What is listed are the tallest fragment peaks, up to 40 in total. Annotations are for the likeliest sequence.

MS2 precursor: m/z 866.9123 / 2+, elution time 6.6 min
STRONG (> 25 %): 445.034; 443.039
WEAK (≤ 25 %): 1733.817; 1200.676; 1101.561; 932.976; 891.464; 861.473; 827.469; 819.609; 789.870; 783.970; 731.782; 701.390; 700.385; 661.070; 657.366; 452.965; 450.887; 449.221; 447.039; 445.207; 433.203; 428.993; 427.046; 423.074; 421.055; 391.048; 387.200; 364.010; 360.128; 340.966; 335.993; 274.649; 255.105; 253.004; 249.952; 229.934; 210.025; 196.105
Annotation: 387.200 (y3 +PDR), 700.385 (y7)
Peptide: GVETM[Oxidation]TGQNVGAGKPDR
Conf.: tentative, 60%
Could also be: none
Observed mass: 1731.810 Da

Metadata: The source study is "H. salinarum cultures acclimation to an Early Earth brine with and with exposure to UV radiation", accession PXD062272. Derived from Halobacterium salinarum NRC-1. The sample: strain: NRC-1; material: cell envelope extract; extract: cell envelope proteins, tryptic digest. Proteolysis was carried out with trypsin. MS/MS acquired on maXis.